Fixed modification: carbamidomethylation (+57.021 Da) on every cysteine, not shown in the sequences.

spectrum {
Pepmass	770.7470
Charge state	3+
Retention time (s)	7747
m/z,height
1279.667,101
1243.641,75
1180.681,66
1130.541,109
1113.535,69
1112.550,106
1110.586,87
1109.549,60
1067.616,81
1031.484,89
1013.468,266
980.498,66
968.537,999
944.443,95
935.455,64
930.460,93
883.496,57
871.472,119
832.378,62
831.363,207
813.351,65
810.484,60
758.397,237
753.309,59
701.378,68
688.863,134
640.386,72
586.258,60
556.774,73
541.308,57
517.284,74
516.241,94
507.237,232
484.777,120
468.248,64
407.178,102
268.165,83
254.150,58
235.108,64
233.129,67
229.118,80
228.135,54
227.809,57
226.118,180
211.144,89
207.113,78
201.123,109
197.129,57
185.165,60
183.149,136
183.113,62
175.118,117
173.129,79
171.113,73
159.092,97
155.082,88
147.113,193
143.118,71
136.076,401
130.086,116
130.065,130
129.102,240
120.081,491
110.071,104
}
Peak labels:
110.071  immonium H
136.076  immonium Y
143.118  LG-CO internal
155.082  GP internal
171.113  LG internal
173.129  LS-CO internal
175.118  y1
183.113  LS-H2O internal
183.149  PL-CO internal
197.129  VP internal
201.123  LS internal
211.144  PL internal
228.135  LGG internal
229.118  DL internal
254.150  GPV internal
268.165  PLG internal
407.178  b8-H2O 2+
484.777  y9 2+
507.237  b10-H2O 2+
516.241  b10 2+
556.774  b11-H2O 2+
586.258  b5
640.386  y12 2+
701.378  y6
758.397  y7
810.484  y16-H2O 2+
813.351  b8-H2O
831.363  b8
871.472  y8
944.443  b9
968.537  y9
1013.468  b10-H2O
1031.484  b10
1067.616  y10
1112.550  b11-H2O
1130.541  b11
1180.681  y11
1243.641  b12
Top candidate: HGYDLSSAISVLVPLGGPVLCR
Confidence: 0.99
Competing matches: none in contention
Molecular formula: C103H168N28O30S
Share of listed intensity explained: 64%
Organism: Mus musculus
Precursor neutral mass: 2309.219 Da
Order taken from the database: H1-L5, S6-A8, G17-C21

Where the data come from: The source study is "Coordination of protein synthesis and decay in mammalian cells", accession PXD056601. In terms of species, the sample is from Mus musculus. Peptides were generated by digestion with trypsin. These are HCD spectra acquired on Orbitrap Exploris 480.